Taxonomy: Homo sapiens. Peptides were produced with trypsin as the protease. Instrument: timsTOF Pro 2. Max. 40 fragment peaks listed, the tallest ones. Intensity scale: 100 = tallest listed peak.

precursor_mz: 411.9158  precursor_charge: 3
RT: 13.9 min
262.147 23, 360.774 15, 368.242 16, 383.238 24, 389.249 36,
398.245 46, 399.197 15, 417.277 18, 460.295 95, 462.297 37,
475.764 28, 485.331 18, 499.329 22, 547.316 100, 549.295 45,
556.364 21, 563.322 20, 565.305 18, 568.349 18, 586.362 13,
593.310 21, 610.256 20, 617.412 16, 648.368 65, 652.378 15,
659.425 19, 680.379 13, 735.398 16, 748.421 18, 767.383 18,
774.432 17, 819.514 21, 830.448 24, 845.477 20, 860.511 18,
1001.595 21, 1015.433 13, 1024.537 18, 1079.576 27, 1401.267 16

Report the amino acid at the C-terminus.
R, arginine.

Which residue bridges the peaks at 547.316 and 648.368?
Gap 101.052: threonine (T), residue mass 101.048.

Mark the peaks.
y3	389.249
y4	460.295
y5	547.316
y6	648.368
y7	735.398
b4	499.329
b5	586.362
b7	774.432
b8	845.477
b5-H2O	568.349

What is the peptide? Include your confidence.
RKLTSTSAITR (almost certain)